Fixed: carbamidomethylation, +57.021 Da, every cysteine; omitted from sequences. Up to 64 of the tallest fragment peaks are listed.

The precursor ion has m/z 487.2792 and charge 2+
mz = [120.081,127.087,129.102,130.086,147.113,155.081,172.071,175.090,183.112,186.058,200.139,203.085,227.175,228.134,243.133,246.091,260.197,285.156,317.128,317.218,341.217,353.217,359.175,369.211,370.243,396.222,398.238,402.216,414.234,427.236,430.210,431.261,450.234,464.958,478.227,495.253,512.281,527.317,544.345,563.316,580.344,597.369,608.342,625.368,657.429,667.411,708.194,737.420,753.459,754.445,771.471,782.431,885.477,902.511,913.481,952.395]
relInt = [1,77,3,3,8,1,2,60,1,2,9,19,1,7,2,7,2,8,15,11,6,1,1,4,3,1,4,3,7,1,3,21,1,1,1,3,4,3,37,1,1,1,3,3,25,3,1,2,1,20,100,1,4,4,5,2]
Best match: AMNLLNGIK
Posterior probability: 99%
Modified residues: none | Mass error: +1.2 ppm | Bond coverage: 8 of 8 | Protein match: RNA-binding protein 7 (RBM7, Q9Y580) | Residues: 66-74 | Species: Homo sapiens | Observed mass: 972.544 Da | Residues whose order the peaks leave open: none
Matched peaks:
m/z 129.102: y1-H2O
m/z 130.086: y1-NH3
m/z 147.113: y1
m/z 172.071: int NG
m/z 175.090: a2
m/z 200.139: int NL-CO
m/z 203.085: b2
m/z 227.175: int LL
m/z 228.134: int NL
m/z 246.091: int MN
m/z 260.197: y2
m/z 285.156: int LNG
m/z 317.128: b3
m/z 317.218: y3
m/z 341.217: int NLL
m/z 359.175: int MNL
m/z 398.238: int LLNG
m/z 402.216: a4
m/z 414.234: y4-NH3
m/z 430.210: b4
m/z 431.261: y4
m/z 527.317: y5-NH3
m/z 544.345: y5
m/z 657.429: y6
m/z 754.445: y7-NH3
m/z 771.471: y7
m/z 902.511: y8

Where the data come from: In terms of species, the sample is from Homo sapiens. These are HCD spectra.